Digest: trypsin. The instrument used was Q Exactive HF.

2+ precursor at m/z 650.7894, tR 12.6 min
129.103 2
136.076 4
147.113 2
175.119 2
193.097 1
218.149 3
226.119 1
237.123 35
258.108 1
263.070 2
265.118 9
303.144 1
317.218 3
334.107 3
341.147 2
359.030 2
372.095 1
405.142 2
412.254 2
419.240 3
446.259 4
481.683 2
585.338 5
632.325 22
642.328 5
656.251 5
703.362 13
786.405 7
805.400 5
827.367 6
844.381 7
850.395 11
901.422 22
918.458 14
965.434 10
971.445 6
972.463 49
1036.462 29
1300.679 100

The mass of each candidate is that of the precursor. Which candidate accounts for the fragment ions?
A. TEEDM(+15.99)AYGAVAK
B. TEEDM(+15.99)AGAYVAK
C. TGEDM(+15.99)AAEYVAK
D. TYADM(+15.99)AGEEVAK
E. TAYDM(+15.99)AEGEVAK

Which one? D, TYADM(+15.99)AGEEVAK. In terms of matched b and y ions, the counts are 3 for A, 3 for B, 3 for C, 10 for D and 8 for E.

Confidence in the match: 99%
Peak annotations: y1 at 147.113, y2 at 218.149, y3 at 317.218, y4 at 446.259, y6 at 632.325, y7 at 703.362, y8 at 850.395, y9 at 965.434, y10 at 1036.462, b2 at 265.118, y1-H2O at 129.103, y9-CH4SO at 901.422, y10-CH4SO at 972.463, a2 at 237.123, int. AGE at 258.108, int. ADM(+15.99) at 334.107, int. ADM(+15.99)A at 405.142, Y immonium at 136.076